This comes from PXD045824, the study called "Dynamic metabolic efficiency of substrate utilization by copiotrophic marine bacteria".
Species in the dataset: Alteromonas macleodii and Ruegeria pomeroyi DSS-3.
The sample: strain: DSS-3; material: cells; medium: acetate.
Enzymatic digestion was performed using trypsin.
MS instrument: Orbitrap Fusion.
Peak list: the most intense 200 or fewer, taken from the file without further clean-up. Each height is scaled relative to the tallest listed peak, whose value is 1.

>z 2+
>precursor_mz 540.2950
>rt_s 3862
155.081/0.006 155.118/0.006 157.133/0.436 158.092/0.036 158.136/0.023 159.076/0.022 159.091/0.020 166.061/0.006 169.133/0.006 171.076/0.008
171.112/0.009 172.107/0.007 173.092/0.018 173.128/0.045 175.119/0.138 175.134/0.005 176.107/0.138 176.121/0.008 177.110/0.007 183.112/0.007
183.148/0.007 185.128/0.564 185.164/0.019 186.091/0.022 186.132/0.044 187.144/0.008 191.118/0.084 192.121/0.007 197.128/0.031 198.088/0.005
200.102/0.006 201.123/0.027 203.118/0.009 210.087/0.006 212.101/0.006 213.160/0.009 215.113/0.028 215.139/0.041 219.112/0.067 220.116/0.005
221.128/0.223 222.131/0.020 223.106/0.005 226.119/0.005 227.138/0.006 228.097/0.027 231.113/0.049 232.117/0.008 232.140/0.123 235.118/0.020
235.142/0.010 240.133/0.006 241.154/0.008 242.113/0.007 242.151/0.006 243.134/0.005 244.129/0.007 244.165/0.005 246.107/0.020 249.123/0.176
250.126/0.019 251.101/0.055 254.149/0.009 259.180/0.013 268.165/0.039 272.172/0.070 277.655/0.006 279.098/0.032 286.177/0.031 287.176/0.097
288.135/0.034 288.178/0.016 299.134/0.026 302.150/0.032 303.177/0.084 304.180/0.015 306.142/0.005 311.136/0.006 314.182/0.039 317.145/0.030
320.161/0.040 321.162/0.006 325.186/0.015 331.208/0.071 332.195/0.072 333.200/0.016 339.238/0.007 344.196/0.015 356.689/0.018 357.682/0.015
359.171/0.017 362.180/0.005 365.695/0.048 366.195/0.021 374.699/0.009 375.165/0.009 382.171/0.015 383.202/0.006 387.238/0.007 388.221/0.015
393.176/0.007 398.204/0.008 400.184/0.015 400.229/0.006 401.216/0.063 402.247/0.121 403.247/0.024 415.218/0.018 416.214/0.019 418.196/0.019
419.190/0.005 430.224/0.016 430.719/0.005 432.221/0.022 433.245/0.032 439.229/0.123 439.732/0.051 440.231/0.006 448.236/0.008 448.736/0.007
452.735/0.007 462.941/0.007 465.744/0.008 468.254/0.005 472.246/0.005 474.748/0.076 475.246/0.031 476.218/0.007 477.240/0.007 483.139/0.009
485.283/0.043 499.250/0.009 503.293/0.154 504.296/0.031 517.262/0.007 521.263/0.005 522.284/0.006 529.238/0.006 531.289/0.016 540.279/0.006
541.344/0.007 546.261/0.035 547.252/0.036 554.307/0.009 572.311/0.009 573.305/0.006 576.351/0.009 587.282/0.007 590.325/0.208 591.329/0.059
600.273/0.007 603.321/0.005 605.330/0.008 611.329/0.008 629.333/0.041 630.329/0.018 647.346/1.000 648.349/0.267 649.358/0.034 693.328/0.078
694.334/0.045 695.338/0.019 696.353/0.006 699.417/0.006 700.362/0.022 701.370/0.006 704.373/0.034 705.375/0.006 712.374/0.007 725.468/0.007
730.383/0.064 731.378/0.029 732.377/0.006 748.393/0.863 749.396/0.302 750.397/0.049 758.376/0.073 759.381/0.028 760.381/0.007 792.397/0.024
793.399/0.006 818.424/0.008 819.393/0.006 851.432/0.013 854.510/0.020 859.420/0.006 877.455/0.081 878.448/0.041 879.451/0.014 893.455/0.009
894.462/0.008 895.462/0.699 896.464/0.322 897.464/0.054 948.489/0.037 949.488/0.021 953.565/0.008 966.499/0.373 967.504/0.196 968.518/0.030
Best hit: IAFTGSTAVGR
Reliability: 99%
Next best: none close
Modifications: none
Chemical formula: C47H78N14O15
Monoisotopic mass: 1078.5771 Da
Mass error: -1.5 ppm
Matched intensity: 78%
Cleavages seen: 10 of 10
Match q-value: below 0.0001
Precursor neutral mass: 1078.575 Da
Order taken from the database: none
Peak labels:
y1	175.119
y2	232.140
y3	331.208
y4	402.247
y5	503.293
y6	590.325
y7	647.346
y8	748.393
y8²⁺	374.699
y9	895.462
y9²⁺	448.236
y10	966.499
b2	185.128
b3	332.195
b4	433.245
y1-NH3	158.092
y2-NH3	215.113
y5-H2O	485.283
y6-H2O	572.311
y7-H2O	629.333
y8-H2O	730.383
y8-H2O²⁺	365.695
y9-H2O	877.455
y9-H2O²⁺	439.229
y10-H2O	948.489
y10-H2O²⁺	474.748
b3-H2O	314.182
a2	157.133
parent-H2O²⁺	531.289
int(TA-H2O)	155.081
int(TG)	159.076
int(AV)	171.112
int(TA)	173.092
int(AF-CO)	191.118
int(AF)	219.112
int(FT-CO)	221.128
int(TGS-H2O)	228.097
int(FT-H2O)	231.113
int(TGS)	246.107
int(FT)	249.123
int(FTG-H2O)	288.135
int(AFT-H2O)	302.150
int(FTG)	306.142
int(GSTA)	317.145
int(AFT)	320.161
int(FTGS)	393.176
a2 M+1	158.136
y1 M+1	176.121
b2 M+1	186.132
int(AF-CO) M+1	192.121
int(AF) M+1	220.116
int(FT-CO) M+1	222.131
int(FT-H2O) M+1	232.117
int(FT) M+1	250.126
int(AFT) M+1	321.162
b3 M+1	333.200
y8-H2O²⁺ M+1	366.195
y4 M+1	403.247
y9-H2O²⁺ M+1	439.732
y9-H2O²⁺ M+2	440.231
y9²⁺ M+1	448.736
y10-H2O²⁺ M+1	475.246
y5 M+1	504.296
y6 M+1	591.329
y7 M+1	648.349
y7 M+2	649.358
y8 M+1	749.396
y8 M+2	750.397
y9 M+1	896.464
y9 M+2	897.464
y10-H2O M+1	949.488
y10 M+1	967.504
Another precursor seems to contribute: LATVFAGDQR (2+), giving b3 286.177, y2 303.177, y5 546.261, y6 693.328, y7 792.397